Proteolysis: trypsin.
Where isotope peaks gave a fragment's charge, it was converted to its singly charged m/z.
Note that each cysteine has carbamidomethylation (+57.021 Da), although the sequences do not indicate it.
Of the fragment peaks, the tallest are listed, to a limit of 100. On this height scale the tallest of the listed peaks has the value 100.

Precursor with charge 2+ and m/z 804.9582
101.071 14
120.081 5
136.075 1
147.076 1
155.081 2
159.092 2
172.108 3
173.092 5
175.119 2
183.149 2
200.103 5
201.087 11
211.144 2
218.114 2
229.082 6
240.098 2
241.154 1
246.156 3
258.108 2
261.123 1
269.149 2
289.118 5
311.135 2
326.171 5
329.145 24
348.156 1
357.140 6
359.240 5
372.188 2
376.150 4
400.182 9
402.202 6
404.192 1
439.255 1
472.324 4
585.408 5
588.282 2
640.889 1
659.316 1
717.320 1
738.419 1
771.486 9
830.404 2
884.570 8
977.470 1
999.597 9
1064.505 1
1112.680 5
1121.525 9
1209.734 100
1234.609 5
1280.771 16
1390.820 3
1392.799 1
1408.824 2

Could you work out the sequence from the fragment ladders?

Precursor m/z 804.9582, charge 2+, neutral mass 1607.902 Da.

Beginning at water plus a proton (19.018), read the y ions from the C-terminus:
y1 175.119: +156.101 = R
y2 246.156: +71.037 = A
y3 359.240: +113.084 = L/I
y4 472.324: +113.084 = L/I
y5 585.408: +113.084 = L/I
y6 771.486: +186.078 = W
y7 884.570: +113.084 = L/I
y8 999.597: +115.027 = D
y9 1112.680: +113.083 = L/I
y10 1209.734: +97.054 = P
y11 1280.771: +71.037 = A
y12 1408.824: +128.053 = Q
Final y -> MH+: 200.09 = perhaps A + E (order unknown)

The b-ion series, read from the N-terminus, with a start of 1.007 (one proton):
b2 201.087: +200.080 = perhaps A + E (order unknown)
b3 329.145: +128.058 = Q
b4 400.182: +71.037 = A

What the steps support is [200.080 Da]QAPLDLWLLLAR; they leave the rest open. L stands for leucine or isoleucine, which have the same mass.

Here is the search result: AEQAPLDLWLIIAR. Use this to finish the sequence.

200.080 Da is AE, whose residues add up to 200.080.
The peptide's calculated mass is 1607.904 Da.

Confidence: near certain
Fragment ions: y1 +R at 175.119, y2 +A at 246.156, y3 +I at 359.240, y4 +I at 472.324, y5 +L at 585.408, y6 +W at 771.486, y7 +L at 884.570, y8 +D at 999.597, y9 +L at 1112.680, y10 +P at 1209.734, y11 +A at 1280.771, y11^2 at 640.889, y12 +Q at 1408.824, b2 +AE at 201.087, b3 +Q at 329.145, b4 +A at 400.182, y12-H2O at 1390.820, b3-H2O at 311.135, a2 at 173.092, a4 at 372.188, QA-CO internal at 172.108, PL-CO internal at 183.149, QA internal at 200.103, PL internal at 211.144, EQ-H2O internal at 240.098, EQ internal at 258.108, PLD internal at 326.171, PLDL internal at 439.255, PLDLWL internal at 738.419, immonium Q at 101.071, immonium W at 159.092